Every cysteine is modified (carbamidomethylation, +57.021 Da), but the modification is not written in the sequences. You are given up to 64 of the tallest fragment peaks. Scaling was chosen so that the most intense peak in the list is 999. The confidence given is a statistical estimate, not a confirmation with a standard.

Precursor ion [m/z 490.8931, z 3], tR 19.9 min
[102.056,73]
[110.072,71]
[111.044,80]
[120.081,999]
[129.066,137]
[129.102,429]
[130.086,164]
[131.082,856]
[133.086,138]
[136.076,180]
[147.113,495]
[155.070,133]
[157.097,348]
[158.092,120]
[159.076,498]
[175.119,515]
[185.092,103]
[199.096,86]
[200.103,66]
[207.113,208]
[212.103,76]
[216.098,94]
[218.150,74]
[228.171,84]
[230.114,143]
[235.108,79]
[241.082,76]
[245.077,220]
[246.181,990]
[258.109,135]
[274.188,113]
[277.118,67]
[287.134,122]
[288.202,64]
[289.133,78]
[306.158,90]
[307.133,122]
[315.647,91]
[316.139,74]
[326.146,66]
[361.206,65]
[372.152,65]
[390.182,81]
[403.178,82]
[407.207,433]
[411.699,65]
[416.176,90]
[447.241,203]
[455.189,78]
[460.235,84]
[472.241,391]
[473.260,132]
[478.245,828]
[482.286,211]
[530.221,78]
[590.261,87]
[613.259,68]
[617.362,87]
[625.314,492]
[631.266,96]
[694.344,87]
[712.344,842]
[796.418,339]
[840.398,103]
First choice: SAQENTQSFATMR
Certainty: high
Chemical formula: C59H95N19O23S | Explained intensity: 55% | Bond coverage: 11 of 12 | Neutral mass: 1469.657 Da
Assignments:
  102.056 Imm-E
  120.081 Imm-F
  131.082 a2+
  158.092 y1-NH3+
  159.076 b2+
  175.119 y1+
  200.103 internal AQ
  207.113 internal SF-CO
  212.103 internal TQ-H2O
  216.098 internal NT
  230.114 internal TQ
  235.108 internal SF
  258.109 internal QE
  287.134 b3+
  289.133 y2-NH3+
  306.158 y2+
  372.152 internal QEN
  390.182 y3-NH3+
  407.207 y3+
  411.699 y7-H2O++
  416.176 b4+
  460.235 y4-H2O+
  478.245 y4+
  530.221 b5+
  613.259 b6-H2O+
  625.314 y5+
  631.266 b6+
  712.344 y6+
  840.398 y7+

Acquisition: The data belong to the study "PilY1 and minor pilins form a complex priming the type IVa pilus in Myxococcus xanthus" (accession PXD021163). Origin (species): Myxococcus xanthus DK 1622. Conditions of this sample: strain: DK1622 derivative. Protein cleavage by trypsin. The instrument was Q Exactive.